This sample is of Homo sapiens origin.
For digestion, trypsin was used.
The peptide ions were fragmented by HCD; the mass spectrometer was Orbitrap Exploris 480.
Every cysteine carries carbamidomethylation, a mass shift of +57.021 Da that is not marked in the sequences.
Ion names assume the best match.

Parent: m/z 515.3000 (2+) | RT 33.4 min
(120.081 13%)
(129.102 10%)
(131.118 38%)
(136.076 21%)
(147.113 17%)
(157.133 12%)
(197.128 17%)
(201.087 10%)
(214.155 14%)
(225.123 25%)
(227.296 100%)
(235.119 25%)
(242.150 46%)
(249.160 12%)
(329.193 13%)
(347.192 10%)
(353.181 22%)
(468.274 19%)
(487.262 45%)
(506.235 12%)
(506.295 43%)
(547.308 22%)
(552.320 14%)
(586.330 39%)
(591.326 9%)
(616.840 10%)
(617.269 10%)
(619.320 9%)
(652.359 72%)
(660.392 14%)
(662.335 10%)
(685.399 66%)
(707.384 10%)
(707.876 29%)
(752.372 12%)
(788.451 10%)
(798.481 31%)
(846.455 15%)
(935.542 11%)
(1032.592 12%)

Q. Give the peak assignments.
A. y(1)-H2O (129.102) | y(1) (147.113) | a(2) (214.155) | b(2)-NH3 (225.123) | b(2) (242.150) | y(3) (347.192) | b(3)-NH3 (353.181) | prec-H2O++ (506.295) | y(5) (547.308) | b(5)-H2O (552.320) | y(6) (660.392) | y(7) (788.451)

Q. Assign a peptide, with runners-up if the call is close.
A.
- QLQISIAEK: almost certain
Likely also present: LQAEAPHIVVGTPGR/3 at m/z 515.62, with y(3) (329.193) | y(5) (487.262) | y(6) (586.330) | y(7) (685.399) | y(8) (798.481) | y(9) (935.542) | y(10) (1032.592)